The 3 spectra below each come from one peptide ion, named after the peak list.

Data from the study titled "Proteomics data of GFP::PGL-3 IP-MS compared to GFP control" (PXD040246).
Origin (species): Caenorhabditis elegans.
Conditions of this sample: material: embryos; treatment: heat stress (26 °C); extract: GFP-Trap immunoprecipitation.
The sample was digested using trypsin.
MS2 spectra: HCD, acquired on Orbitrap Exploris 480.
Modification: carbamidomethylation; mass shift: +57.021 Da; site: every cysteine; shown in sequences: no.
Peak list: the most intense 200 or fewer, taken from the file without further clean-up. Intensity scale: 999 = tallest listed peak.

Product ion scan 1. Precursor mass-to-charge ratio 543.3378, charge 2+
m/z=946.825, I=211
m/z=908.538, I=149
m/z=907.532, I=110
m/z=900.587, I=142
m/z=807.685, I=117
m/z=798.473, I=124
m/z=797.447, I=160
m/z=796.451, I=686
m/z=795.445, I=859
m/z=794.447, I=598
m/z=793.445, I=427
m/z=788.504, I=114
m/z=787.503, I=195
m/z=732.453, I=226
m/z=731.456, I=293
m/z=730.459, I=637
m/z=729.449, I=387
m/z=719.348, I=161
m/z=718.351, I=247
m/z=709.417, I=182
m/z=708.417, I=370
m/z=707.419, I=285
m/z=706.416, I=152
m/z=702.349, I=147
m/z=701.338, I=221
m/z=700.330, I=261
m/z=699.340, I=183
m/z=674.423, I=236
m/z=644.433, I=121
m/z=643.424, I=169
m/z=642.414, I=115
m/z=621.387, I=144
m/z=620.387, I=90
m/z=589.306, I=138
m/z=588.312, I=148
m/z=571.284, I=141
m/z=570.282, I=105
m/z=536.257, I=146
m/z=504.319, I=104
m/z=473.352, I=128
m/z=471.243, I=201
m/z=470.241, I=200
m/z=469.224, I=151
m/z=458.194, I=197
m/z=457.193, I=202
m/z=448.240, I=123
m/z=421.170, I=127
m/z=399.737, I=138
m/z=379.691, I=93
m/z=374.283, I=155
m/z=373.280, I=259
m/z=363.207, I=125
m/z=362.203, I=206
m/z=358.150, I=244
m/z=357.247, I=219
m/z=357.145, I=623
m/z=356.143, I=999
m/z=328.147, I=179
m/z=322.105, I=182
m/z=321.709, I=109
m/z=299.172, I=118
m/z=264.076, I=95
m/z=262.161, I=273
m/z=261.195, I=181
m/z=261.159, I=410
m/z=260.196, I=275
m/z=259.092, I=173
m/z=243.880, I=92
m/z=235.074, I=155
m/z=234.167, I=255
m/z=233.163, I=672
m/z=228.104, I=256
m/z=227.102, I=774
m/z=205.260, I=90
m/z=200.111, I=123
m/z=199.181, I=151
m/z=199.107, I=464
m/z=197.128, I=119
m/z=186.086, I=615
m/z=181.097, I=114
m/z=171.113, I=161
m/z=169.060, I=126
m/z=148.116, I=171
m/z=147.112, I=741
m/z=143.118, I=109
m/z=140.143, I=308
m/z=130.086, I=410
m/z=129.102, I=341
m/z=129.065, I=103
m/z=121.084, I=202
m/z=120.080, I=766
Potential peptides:
- GQILGIFPIK, probability 99%
Modified residues: none; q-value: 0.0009
Fragment annotation:
120.08  immonium F
121.08  immonium F isotope
129.10  y1-H2O
130.09  y1-NH3
147.11  y1
148.12  y1 isotope
169.06  b2-NH3
186.09  b2
260.20  y2
299.17  b3
357.25  y3
504.32  y4
674.42  y6
787.50  y7
788.50  y7 isotope
900.59  y8

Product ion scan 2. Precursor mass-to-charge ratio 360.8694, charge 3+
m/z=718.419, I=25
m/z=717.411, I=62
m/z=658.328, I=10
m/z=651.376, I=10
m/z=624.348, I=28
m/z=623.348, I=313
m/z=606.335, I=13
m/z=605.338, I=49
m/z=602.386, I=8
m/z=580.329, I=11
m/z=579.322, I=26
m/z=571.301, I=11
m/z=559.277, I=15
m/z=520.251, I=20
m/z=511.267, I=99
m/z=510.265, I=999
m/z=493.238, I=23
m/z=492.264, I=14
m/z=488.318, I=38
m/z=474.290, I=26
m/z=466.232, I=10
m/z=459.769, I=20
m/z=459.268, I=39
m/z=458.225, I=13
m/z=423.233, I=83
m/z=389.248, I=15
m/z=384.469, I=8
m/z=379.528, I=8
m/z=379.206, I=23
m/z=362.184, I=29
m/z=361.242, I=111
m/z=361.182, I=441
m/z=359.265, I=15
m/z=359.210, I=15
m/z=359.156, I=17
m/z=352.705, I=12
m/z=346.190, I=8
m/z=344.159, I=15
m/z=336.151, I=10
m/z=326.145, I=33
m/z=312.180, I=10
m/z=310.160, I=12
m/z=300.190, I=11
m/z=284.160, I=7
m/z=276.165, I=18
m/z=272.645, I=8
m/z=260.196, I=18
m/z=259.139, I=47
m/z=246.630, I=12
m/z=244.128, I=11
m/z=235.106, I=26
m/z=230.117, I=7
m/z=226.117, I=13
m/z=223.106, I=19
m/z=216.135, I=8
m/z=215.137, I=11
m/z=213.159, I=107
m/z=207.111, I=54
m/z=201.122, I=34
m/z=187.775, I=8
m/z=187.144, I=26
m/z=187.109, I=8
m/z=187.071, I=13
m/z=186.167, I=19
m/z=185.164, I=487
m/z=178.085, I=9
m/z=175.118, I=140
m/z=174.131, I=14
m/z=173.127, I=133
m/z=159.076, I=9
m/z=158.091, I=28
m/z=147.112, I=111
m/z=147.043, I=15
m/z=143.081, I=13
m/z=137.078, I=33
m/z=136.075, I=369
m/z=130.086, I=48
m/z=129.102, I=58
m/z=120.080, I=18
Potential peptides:
- YSIDKDVLK, probability 99%
Modified residues: none; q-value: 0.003
Fragment annotation:
129.10  y1-H2O
130.09  y1-NH3
136.08  immonium Y
137.08  immonium Y isotope
147.11  y1
223.11  a2
260.20  y2
359.21  y6++
359.27  y3
459.27  y8++
459.77  y8++ isotope
474.29  y4
602.39  y5
717.41  y6
718.42  y6 isotope

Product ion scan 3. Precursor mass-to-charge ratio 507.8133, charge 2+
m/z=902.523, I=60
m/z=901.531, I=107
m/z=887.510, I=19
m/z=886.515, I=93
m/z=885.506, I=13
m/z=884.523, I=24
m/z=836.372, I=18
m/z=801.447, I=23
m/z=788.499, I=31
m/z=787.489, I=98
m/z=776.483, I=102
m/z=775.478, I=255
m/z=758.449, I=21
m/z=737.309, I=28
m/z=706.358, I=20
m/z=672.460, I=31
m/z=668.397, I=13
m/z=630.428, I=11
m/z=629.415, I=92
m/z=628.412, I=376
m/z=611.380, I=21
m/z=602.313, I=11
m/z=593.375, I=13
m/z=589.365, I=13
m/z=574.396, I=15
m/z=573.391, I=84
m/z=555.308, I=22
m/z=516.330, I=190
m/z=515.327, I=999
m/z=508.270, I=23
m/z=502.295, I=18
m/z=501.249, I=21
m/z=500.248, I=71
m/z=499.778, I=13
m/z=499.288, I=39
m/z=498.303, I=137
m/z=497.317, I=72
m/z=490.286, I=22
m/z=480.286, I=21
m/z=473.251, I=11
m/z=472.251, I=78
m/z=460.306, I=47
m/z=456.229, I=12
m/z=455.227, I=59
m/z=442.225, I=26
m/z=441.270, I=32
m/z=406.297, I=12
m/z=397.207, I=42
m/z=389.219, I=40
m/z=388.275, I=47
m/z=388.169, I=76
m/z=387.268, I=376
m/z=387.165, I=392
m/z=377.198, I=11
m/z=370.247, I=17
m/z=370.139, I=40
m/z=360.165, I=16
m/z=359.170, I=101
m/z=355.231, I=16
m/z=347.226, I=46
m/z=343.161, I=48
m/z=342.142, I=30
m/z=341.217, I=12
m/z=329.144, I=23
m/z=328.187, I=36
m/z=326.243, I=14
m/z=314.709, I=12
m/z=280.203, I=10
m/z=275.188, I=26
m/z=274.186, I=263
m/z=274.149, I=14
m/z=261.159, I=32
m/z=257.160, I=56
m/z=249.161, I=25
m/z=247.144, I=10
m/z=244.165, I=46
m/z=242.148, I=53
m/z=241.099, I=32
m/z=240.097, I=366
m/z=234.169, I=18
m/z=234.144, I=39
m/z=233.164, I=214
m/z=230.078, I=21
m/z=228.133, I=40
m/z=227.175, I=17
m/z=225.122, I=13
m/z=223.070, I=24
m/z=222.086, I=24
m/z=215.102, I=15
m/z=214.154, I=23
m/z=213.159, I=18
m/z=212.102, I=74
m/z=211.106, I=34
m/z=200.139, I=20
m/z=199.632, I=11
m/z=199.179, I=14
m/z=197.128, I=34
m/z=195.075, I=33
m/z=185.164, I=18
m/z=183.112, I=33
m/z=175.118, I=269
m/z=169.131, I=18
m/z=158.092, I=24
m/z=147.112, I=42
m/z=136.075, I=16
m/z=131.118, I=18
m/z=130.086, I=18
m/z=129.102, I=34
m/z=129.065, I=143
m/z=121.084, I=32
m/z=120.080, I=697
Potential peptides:
- INDVILLSK, probability 90%
Modified residues: none; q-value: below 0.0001
Fragment annotation:
129.10  y1-H2O
130.09  y1-NH3
147.11  y1
200.14  a2
211.11  b2-NH3
228.13  b2
234.14  y2
343.16  b3
347.23  y3
442.23  b4
460.31  y4
499.29  prec-NH3++
555.31  b5
573.39  y5
574.40  y5 isotope
668.40  b6
672.46  y6
787.49  y7
884.52  y8-NH3
901.53  y8